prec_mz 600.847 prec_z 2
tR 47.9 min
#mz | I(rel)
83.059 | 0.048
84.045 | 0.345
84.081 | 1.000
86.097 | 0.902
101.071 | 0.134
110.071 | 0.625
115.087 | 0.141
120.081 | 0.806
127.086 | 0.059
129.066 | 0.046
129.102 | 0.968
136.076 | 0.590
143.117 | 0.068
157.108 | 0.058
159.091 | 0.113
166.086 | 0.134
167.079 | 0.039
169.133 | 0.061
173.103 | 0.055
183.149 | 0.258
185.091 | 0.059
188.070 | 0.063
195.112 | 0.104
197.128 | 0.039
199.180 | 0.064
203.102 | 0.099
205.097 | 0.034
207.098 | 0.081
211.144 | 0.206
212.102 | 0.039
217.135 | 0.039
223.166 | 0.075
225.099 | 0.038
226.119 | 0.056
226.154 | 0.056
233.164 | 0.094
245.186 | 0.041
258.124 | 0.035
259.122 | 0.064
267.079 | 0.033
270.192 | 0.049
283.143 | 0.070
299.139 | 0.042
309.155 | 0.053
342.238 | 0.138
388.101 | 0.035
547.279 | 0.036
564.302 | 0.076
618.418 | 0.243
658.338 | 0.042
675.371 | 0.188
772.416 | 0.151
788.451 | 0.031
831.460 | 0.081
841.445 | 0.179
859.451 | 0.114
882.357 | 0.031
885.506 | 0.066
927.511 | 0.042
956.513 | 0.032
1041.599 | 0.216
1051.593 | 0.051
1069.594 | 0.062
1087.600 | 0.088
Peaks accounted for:
245.186 → y2 +LL
342.238 → y3 +P
547.279 → b4
675.371 → b5 +K
772.416 → b6 +P
859.451 → b7 +S
956.513 → b8 +P
1069.594 → b9 +L
658.338 → b5-NH3
841.445 → b7-H2O
1051.593 → b9-H2O
831.460 → a7
1041.599 → a9
84.081 → immonium K-NH3
86.097 → immonium L/I
120.081 → immonium F
159.091 → immonium W
Best match: RWFGKPSPLL (confidence 0.99)
Bonds covered: 6 of 9 | Protein: Polycomb group RING finger protein 1 (PCGF1, Q9BSM1) | Precursor neutral mass: 1199.679 Da | Residues the ladder does not order: R1-G4

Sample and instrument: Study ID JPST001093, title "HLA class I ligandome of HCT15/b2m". The biological source of the sample is Homo sapiens. Immunopeptidomics study profiling the HLA class I ligandome (peptides presented by HLA class I) of the colorectal cancer cell line HCT15 carrying beta-2-microglobulin (HCT15/b2m). HLA class I complexes were immunoprecipitated with the W6/32 antibody and the eluted peptides analysed by LC-MS/MS; a single run is deposited. The peptides went into the measurement without being digested by a protease. For these measurements the instrument was Q Exactive.